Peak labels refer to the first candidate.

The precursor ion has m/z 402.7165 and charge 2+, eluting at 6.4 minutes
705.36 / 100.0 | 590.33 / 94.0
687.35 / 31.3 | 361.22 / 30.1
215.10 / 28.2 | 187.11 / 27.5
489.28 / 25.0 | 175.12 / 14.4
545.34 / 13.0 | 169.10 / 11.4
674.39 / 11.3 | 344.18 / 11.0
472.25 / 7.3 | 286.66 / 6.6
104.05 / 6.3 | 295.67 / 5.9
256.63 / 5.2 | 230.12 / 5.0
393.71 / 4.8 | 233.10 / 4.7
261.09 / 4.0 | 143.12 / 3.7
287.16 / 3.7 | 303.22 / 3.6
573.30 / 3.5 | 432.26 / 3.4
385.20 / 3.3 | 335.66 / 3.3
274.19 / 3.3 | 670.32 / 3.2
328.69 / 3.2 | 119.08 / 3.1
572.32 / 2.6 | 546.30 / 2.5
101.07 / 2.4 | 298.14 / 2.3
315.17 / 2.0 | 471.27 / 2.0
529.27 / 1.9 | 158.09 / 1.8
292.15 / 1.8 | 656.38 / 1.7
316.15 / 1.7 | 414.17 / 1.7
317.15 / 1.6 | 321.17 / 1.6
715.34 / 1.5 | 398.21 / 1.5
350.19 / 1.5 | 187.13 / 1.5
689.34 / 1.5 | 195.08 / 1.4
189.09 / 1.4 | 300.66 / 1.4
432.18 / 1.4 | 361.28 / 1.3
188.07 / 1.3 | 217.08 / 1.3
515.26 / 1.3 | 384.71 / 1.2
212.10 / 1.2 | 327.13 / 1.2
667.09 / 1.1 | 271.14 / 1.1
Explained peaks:
175.12 y1
274.19 y2
361.22 y3
489.28 y4
590.33 y5
295.67 y5^2+
705.36 y6
215.10 b2
316.15 b3
158.09 y1-NH3
471.27 y4-H2O
472.25 y4-NH3
572.32 y5-H2O
573.30 y5-NH3
286.66 y5-H2O^2+
687.35 y6-H2O
344.18 y6-H2O^2+
298.14 b3-H2O
187.11 a2
393.71 prec-H2O^2+
189.09 internal-DT-CO
212.10 internal-TQ-H2O
217.08 internal-DT
230.12 internal-TQ
315.17 internal-QSV
317.15 internal-TQS
101.07 Q immonium
Putative IDs:
- VDTQSVR (prob. 99%)
Modifications: none
Chemical formula: C32H57N11O13
Mass error: +5.9 ppm
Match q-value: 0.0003
Precursor neutral mass: 803.418 Da
Order taken from the database: none

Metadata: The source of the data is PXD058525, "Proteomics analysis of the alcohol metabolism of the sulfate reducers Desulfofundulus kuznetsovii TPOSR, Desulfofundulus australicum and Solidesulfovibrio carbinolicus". Sample details: material: cells; genotype: wild type; treatment: electron donor: ethanol; dose: 20 mM; medium: sulfate basal medium with cobalt and vitamin B12; time: mid-exponential phase. The proteins underwent trypsin digestion. Spectra were recorded on Orbitrap Exploris 480 using HCD fragmentation.